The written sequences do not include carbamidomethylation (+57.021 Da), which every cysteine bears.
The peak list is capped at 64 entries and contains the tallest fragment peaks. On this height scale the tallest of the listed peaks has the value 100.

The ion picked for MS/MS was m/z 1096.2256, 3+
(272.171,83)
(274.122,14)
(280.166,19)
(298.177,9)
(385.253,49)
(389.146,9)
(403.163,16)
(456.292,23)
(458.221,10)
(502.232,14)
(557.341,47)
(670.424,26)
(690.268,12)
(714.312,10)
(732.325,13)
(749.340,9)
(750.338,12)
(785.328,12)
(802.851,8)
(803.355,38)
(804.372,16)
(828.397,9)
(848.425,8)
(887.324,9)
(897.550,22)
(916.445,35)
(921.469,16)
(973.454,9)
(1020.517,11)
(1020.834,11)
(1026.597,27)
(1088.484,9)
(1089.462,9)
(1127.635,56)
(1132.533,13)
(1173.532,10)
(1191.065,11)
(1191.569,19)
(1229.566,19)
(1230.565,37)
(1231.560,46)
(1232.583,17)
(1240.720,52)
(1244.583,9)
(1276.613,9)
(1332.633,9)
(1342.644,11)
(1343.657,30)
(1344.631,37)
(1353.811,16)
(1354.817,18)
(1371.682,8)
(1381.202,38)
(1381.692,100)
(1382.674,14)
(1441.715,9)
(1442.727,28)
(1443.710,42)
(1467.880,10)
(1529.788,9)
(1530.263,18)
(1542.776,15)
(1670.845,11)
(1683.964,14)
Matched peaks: 272.17 (y2), 274.12 (b2), 385.25 (y3), 389.15 (internal CEV), 403.16 (b3), 456.29 (y4), 458.22 (internal LTEN), 502.23 (b4), 557.34 (y5), 670.42 (y6), 714.31 (b6-H2O), 732.33 (b6), 803.36 (b7), 897.55 (y8), 916.45 (b8), 973.45 (b9), 1026.60 (y9), 1088.48 (b10), 1127.64 (y10), 1240.72 (y11), 1353.81 (y12), 1354.82 (y12 13C), 1442.73 (y26++)
Rank 1: LCEVTEAIGDCENLSELILTENLLTALPR - highly likely
Elemental formula: C140H236N36O50S2 | Theoretical neutral mass: 3285.6472 Da | Explained intensity: 46% | Bond coverage: 18 of 28 | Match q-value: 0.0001 | Order not fixed by the main ion series: L1-C2, T5-E6, C11-L17, N22-L23, P28-R29
Probable co-eluting peptide: AGYTEQVVIGMDVAASEFFR, 2+, precursor 1095.52. Ions: 749.34 (b7), 1229.57 (y11), 1342.64 (y12), 1441.72 (y13)

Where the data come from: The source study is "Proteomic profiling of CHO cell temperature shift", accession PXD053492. The sample comes from Cricetulus griseus. Conditions of this sample: strain: CHO-K1 (monoclonal antibody producing); material: cells; medium: SFM-II; treatment: temperature shift to 31 °C. The protease used was trypsin. These are HCD spectra acquired on Orbitrap Eclipse.